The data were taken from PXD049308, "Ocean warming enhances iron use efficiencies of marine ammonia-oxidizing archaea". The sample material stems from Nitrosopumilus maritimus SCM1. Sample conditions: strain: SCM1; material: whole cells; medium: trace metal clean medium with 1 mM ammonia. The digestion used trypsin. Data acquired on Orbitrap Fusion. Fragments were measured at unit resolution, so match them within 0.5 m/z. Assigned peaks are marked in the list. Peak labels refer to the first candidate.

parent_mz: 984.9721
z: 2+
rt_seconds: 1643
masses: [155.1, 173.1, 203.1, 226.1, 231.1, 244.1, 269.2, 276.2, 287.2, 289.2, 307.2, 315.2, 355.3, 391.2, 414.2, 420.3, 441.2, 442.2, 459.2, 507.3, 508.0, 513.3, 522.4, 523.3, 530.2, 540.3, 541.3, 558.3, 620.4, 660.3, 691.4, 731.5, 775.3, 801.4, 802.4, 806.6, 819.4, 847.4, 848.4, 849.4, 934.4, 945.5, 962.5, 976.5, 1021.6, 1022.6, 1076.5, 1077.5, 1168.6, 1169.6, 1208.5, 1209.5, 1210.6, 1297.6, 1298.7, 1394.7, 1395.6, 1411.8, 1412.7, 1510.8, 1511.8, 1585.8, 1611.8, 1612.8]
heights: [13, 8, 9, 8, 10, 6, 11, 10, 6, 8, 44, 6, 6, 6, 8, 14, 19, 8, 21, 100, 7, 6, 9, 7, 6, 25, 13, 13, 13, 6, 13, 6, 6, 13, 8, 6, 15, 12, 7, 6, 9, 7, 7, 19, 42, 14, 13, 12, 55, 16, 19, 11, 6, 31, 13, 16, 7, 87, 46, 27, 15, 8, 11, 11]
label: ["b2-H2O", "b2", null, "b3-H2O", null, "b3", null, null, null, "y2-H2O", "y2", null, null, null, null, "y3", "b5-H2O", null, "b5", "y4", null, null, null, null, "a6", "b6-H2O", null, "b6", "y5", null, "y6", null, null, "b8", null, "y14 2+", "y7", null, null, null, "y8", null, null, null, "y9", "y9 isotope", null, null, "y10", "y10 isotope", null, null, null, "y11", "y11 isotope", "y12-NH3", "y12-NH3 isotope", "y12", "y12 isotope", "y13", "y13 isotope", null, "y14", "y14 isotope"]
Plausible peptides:
1. ATANTVNEFSDQAISIC[Carbamidomethyl]K (0.99)
Modifications: carbamidomethylation on C17; Molecular formula: C82H133N23O31S; Error: +1.9 ppm; Share of listed intensity explained: 73%; Source protein: Phosphoglycerate mutase (Nmar_0537, A9A220); Protein's organism: Nitrosopumilus maritimus; Measured neutral mass: 1967.930 Da; Order not shown by the fragments: A1-T2, C17-K18